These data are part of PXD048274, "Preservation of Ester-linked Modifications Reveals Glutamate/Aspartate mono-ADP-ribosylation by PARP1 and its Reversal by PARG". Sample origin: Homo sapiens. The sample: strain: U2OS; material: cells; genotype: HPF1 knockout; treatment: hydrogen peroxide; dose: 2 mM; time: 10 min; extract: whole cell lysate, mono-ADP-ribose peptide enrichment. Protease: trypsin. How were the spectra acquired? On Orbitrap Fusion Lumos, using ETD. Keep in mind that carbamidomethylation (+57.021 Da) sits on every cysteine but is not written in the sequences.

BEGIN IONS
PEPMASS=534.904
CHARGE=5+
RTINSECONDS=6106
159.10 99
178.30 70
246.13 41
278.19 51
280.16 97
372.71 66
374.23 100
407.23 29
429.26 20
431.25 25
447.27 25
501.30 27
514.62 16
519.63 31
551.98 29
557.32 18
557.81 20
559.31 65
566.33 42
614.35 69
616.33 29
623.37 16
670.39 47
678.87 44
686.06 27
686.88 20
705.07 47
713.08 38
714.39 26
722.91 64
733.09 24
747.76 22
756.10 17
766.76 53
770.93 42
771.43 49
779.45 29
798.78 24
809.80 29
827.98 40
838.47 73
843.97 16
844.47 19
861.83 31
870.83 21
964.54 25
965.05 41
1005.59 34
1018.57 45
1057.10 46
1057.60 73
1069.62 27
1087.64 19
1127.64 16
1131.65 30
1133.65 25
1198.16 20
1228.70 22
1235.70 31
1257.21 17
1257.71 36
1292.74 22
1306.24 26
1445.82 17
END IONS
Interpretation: FLEQQNKILLAELEQLKGQGKSR
Confidence: confident
Calculated monoisotopic mass: 2669.4864 Da
Share of listed intensity explained: 75%
Cleavages seen: 19 of 22
Measured neutral mass: 2669.484 Da
Order not fixed by the main ion series: F1-L2, N6-I8
Peak annotations:
159.10 z1
246.13 z2
278.19 c2
280.16 z5^2
372.71 z7^2
374.23 z3
407.23 c3
429.26 z8^2
431.25 z4
447.27 y4
551.98 z15^3
557.81 z10^2
559.31 z5
566.33 c9^2
614.35 z11^2
616.33 z6
670.39 z18^3
678.87 z12^2
686.06 c17^3
705.07 c18^3
713.08 z19^3
714.39 z13^2
722.91 c12^2
747.76 c19^3
766.76 c20^3
770.93 z14^2
771.43 z14^2 isotope
779.45 c13^2
798.78 z21^3
838.47 c22^3
843.97 c14^2
844.47 c14^2 isotope
964.54 c16^2
965.05 c16^2 isotope
1018.57 c8
1057.10 c18^2
1057.60 c18^2 isotope
1131.65 c9
1228.70 z11+1
1257.21 c22^2
1257.71 c22^2 isotope